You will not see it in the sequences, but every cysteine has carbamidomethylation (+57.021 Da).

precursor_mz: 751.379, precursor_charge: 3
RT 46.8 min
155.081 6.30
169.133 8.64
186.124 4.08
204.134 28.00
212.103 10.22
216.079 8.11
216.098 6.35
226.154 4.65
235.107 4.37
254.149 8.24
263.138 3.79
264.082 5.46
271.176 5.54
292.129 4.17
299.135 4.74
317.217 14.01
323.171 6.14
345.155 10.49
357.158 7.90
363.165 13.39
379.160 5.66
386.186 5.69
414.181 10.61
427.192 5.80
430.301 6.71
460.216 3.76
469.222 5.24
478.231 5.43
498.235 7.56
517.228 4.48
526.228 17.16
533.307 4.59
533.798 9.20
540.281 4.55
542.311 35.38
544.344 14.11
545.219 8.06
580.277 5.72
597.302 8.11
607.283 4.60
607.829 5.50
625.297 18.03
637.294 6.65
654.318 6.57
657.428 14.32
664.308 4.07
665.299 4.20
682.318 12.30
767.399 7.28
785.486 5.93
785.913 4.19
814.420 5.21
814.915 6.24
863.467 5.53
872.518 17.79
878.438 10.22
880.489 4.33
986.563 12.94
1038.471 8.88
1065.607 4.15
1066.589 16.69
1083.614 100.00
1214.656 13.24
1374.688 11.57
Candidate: FSQYVGPVCMPNSQLNLLGK (almost certain)
Mods: only the fixed ones
Formula: C100H158N26O29S2
Share of listed intensity explained: 85%
Protein match: Peptidase S1 domain-containing protein (NEZAVI_LOCUS15962, A0A9P0HUC2)
Residues: 139-158
Protein's organism: Nezara viridula
Assigned peaks: 204.134 -> y2; 317.217 -> y3; 430.301 -> y4; 544.344 -> y5; 657.428 -> y6; 785.486 -> y7; 872.518 -> y8; 986.563 -> y9; 1083.614 -> y10; 542.311 -> y10++; 1214.656 -> y11; 607.829 -> y11++; 1374.688 -> y12; 785.913 -> y14++; 814.420 -> y15++; 235.107 -> b2; 363.165 -> b3; 526.228 -> b4; 625.297 -> b5; 682.318 -> b6; 878.438 -> b8; 1038.471 -> b9; 186.124 -> y2-H2O; 1065.607 -> y10-H2O; 1066.589 -> y10-NH3; 533.307 -> y10-H2O++; 533.798 -> y10-NH3++; 345.155 -> b3-H2O; 607.283 -> b5-H2O; 664.308 -> b6-H2O; 498.235 -> a4; 597.302 -> a5; 155.081 -> int. GP; 212.103 -> int. PN; 216.098 -> int. SQ; 254.149 -> int. VGP; 263.138 -> int. YV; 292.129 -> int. QY; 299.135 -> int. PNS; 357.158 -> int. PVC; 379.160 -> int. SQY; 414.181 -> int. GPVC; 427.192 -> int. PNSQ; 478.231 -> int. SQYV; 540.281 -> int. PNSQL; 654.318 -> int. PNSQLN; 814.915 -> y15++ isotope

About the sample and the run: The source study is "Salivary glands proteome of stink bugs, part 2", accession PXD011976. Biological source: Nezara viridula. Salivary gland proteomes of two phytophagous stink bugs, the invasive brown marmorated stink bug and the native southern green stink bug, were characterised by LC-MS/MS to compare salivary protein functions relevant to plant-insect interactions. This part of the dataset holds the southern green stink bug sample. The sample: material: salivary glands; sex and stage: mature female; extract: soluble protein extract, trypsin digest. Peptides were produced with trypsin as the protease. Acquisition was done on Q Exactive Plus.